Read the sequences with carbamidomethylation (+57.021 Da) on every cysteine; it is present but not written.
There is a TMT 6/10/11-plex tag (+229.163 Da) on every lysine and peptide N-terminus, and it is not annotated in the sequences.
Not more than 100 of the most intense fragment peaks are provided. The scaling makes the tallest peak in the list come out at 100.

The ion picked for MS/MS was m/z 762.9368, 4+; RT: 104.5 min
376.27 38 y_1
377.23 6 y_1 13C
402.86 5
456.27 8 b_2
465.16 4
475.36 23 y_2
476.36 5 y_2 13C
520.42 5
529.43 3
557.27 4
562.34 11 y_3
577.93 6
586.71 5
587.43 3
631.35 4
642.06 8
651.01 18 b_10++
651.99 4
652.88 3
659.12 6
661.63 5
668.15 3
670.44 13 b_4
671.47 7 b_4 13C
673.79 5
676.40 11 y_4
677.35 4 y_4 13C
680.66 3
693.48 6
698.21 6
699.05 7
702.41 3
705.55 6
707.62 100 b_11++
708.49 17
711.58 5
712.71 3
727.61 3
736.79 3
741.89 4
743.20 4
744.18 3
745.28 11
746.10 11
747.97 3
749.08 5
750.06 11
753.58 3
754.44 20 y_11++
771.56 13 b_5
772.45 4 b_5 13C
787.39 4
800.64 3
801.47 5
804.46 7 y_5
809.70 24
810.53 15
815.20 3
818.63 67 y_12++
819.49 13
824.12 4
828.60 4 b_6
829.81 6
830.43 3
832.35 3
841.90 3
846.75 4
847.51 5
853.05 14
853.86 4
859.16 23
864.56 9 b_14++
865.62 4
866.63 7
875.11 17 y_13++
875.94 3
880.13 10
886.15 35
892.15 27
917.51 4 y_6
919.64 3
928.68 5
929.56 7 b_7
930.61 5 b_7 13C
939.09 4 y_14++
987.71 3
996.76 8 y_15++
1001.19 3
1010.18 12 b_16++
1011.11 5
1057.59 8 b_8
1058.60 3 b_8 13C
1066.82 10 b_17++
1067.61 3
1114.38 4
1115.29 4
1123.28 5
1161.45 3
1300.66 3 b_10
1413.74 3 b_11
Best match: IITITGTQDQIQN(+0.98)AQYLLQNSVK
ID confidence: fairly confident
Not ruled out: IITITGTQDQIQNAQ(+0.98)YLLQNSVK (doubtful); IITITGTQDQIQ(+0.98)NAQYLLQNSVK (doubtful)
Mods: deamidation on N13
Mass error: +8.9 ppm
Matched intensity: 50%
Measured neutral mass: 3047.718 Da

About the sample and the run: The origin of the sample is Homo sapiens. Experimental condition: material: formalin-fixed paraffin-embedded tumour tissue; clinical group: soft tissue sarcoma; mixed: 10 sarcoma patient samples plus pooled reference; fraction: high-pH fraction 05. Digestion of the proteins employed trypsin. Instrument: Orbitrap Fusion Lumos; fragmentation: CID. The fragment scans are low resolution (about ±0.5 m/z).